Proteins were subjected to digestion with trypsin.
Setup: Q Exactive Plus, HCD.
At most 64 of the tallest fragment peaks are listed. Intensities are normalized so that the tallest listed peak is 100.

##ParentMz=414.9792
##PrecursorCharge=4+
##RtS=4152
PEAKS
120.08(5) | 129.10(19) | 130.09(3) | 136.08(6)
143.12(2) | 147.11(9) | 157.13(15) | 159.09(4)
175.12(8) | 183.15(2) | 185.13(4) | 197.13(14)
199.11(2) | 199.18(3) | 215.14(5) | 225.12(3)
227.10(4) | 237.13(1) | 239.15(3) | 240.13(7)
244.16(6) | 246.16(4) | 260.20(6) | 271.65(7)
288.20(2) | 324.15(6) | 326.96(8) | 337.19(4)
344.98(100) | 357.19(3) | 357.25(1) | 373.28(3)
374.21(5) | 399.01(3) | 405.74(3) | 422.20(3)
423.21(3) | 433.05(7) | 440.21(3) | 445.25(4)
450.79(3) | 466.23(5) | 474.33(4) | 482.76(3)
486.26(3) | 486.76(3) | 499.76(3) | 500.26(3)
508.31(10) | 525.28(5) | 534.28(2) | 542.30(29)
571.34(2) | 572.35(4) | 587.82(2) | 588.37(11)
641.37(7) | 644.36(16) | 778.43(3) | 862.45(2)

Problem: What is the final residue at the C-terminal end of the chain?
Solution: Arginine (R).

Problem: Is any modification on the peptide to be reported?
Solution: No, none to report.

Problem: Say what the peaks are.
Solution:
175.12  y1 +R
246.16  y2 +A
374.21  y3 +Q
445.25  y4 +A
542.30  y5 +P
271.65  y5 2+
641.37  y6 +V
778.43  y7 +H
482.76  y8 2+ +W
587.82  y10 2+ +PL
357.19  y3-NH3
525.28  y5-NH3
239.15  b2-H2O
240.13  b2-NH3
120.08  b2-H2O 2+
337.19  b3-NH3
466.23  b4-NH3
862.45  b7-NH3
499.76  b8-H2O 2+
500.26  b8-NH3 2+
423.21  int(WHV)
534.28  int(PLWH)
159.09  imm. W

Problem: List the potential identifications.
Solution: QKPEPLWHVPAQAR
Match probability: 99%

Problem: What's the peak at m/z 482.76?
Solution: m/z 482.76: y8 2+, the last 8 residues (WHVPAQAR), charge 2+.

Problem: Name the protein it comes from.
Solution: Signal-induced proliferation-associated 1-like protein 3 (SIPA1L3, O60292), residues 1218 to 1231.

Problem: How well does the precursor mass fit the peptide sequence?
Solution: Since the calculated m/z is 414.9797, the error works out to -1.2 ppm.

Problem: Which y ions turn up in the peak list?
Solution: y1, y2, y3, y4, y5, y6, y7, y8 and y10.